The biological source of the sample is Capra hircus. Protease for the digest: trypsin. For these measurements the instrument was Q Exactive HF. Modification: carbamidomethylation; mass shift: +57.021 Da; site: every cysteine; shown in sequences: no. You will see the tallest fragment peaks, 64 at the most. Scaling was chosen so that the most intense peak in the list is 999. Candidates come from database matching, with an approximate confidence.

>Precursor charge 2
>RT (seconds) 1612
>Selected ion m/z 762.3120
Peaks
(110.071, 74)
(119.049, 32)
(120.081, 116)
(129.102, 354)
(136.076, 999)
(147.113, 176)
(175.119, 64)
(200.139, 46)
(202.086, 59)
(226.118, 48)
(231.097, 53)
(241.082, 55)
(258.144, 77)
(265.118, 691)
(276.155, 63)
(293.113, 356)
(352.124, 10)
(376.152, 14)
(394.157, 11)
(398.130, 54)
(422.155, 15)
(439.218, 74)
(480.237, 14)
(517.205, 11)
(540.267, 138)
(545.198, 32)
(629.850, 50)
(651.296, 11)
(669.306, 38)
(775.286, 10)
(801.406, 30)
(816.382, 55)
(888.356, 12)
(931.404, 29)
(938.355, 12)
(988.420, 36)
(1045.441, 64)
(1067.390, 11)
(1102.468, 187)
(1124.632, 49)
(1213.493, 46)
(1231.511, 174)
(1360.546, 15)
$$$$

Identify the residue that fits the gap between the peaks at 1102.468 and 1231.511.
A difference of 129.043 is observed; it matches glutamate (E), residue mass 129.043.

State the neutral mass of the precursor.
1522.609 Da. Working: subtract the proton mass 1.00728 from the m/z, then multiply by 2.

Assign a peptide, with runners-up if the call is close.
YEEGGGDFETYEK
Certainty: confident

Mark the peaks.
147.113  y1
276.155  y2
439.218  y3
540.267  y4
669.306  y5
816.382  y6
931.404  y7
988.420  y8
1045.441  y9
1102.468  y10
1231.511  y11
1360.546  y12
293.113  b2
422.155  b3
129.102  y1-H2O
258.144  y2-H2O
651.296  y5-H2O
1213.493  y11-H2O
1067.390  b10-H2O
265.118  a2
394.157  a3
231.097  internal-ET
120.081  imm(F)
136.076  imm(Y)